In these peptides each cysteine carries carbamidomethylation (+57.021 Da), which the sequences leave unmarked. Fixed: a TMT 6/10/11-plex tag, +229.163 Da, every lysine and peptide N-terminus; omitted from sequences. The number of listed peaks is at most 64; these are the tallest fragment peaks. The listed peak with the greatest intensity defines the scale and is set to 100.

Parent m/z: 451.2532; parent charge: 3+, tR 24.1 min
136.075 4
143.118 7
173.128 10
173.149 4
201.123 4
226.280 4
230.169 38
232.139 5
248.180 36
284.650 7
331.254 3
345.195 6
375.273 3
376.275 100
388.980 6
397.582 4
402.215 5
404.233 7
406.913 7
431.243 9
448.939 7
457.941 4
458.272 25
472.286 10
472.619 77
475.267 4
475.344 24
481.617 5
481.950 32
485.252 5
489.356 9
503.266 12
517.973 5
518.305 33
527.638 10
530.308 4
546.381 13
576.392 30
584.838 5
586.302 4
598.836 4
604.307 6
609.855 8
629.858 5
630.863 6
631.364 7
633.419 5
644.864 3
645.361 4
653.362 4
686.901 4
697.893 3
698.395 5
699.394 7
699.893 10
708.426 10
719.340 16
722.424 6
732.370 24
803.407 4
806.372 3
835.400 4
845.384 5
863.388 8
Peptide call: DGTTDSGIK
Conf.: confident, 99%
Molecular formula: C51[13C]8H100N12[15N]2O21
Explained intensity: 33%
Backbone bonds with an ion: 8 of 8
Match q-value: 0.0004
Source protein: Pre-mRNA-splicing factor RBM22 (RBM22, Q9NW64)
Taxon: Homo sapiens
Measured neutral mass: 1350.738 Da
Marked peaks: 230.169: intact tag | 345.195: b1 | 376.275: y1 | 402.215: b2 | 475.267: a3 | 485.252: b3-H2O | 489.356: y2 | 503.266: b3 | 546.381: y3 | 586.302: b4-H2O | 604.307: b4 | 633.419: y4 | 719.340: b5 | 806.372: b6 | 835.400: a7 | 845.384: b7-H2O | 863.388: b7

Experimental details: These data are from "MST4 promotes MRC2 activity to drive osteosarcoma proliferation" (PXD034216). Sample: Homo sapiens. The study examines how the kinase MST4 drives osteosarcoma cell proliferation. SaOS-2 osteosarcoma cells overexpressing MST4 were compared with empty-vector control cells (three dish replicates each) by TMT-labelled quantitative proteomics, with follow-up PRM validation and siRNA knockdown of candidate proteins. Cleaved with trypsin. Acquisition: HCD on Orbitrap Fusion.